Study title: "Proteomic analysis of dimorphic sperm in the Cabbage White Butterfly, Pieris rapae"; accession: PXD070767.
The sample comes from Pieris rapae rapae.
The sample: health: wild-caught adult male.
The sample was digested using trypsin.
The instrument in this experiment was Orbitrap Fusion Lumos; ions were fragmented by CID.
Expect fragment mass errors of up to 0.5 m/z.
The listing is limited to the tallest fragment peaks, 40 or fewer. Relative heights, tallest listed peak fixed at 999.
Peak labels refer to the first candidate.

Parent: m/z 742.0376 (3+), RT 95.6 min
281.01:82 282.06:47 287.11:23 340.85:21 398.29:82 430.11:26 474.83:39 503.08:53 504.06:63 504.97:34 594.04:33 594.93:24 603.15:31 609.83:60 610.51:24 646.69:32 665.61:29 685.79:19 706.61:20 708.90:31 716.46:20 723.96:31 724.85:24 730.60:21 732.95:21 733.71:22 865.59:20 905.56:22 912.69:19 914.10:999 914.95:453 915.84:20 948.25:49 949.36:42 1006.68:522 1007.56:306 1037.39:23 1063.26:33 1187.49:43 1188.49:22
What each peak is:
  948.25 y7
  474.83 y7^2
  1187.49 y10 +PAA
  865.59 y14^2
  914.10 y15^2 +P
  1006.68 y17^2 +GQ
  1063.26 y18^2 +L
  398.29 b4
  1037.39 b9
  1188.49 y10 13C
Possible identities:
1) VLGQPWENLPAAPWSHMYK (90%)
PTMs: none | Calculated mass: 2223.0935 Da | Precursor mass error: -1.1 ppm | Neutral mass: 2223.091 Da